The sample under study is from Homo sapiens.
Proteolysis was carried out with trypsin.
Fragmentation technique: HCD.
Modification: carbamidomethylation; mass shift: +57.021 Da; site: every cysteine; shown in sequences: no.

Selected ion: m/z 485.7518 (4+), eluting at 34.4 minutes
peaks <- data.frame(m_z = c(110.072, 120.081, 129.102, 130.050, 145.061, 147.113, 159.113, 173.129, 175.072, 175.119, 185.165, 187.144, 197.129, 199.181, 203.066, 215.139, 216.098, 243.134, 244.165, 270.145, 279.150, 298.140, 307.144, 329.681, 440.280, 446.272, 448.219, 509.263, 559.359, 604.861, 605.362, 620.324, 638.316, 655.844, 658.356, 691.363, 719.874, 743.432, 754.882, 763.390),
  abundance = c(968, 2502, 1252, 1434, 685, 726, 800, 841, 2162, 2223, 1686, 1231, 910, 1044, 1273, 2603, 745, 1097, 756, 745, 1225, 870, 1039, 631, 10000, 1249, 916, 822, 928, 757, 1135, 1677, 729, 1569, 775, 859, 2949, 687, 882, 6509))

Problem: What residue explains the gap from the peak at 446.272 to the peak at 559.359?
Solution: They sit 113.087 apart, and that matches leucine or isoleucine (L/I) (residue mass 113.084).

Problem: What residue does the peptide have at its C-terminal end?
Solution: Arginine, i.e. R.

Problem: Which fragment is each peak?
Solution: 110.072 imm H, 145.061 internal SG, 175.072 a2, 175.119 y1, 203.066 b2, 215.139 internal EL-CO, 216.098 internal SGA, 243.134 internal EL, 298.140 b3-H2O, 446.272 y4, 509.263 y14^3, 559.359 y5, 620.324 y10^2, 655.844 y11^2, 691.363 y12^2, 719.874 y13^2, 754.882 y14-NH3^2, 763.390 y14^2

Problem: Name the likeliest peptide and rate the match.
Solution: DSLVSGAAHREEELSALR
Confidence: 0.99
Next best: none

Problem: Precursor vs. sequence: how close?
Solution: The deviation from the calculated m/z of 485.7513 is +1.1 ppm.

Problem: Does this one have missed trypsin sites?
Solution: The sequence shows 1: after R10.